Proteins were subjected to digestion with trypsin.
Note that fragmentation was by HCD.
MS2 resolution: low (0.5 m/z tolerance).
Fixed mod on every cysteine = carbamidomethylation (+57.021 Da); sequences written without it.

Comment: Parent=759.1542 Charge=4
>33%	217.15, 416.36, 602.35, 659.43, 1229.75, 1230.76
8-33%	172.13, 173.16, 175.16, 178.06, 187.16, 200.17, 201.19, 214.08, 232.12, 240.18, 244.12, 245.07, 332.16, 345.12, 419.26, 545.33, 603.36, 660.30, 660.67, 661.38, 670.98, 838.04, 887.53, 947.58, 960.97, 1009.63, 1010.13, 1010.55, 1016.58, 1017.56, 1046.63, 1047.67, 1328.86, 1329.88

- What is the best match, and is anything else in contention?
  MLSAEEKASVLSLFAKVNVEEVGGEALGR (confident)

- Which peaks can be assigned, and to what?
  175.16  y1
214.08  y2-18
217.15  a2
232.12  y2
245.07  b2
332.16  b3
345.12  y3
416.36  y4
545.33  y5
602.35  y6
603.36  y6 M+1
659.43  y7
660.30  y7 M+1
838.04  y16(2+)
887.53  y9
947.58  b9
1009.63  b19(2+)
1016.58  y10
1017.56  y10 M+1
1046.63  b10
1047.67  b10 M+1
1229.75  y12
1328.86  y13

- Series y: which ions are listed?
  y1, y2, y3, y4, y5, y6, y7, y9, y10, y12, y13 and y16.

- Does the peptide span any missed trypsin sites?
  The enzyme failed to cut after K7 and K16, giving a count of 2.

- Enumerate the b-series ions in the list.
  b2, b3, b9, b10 and b19.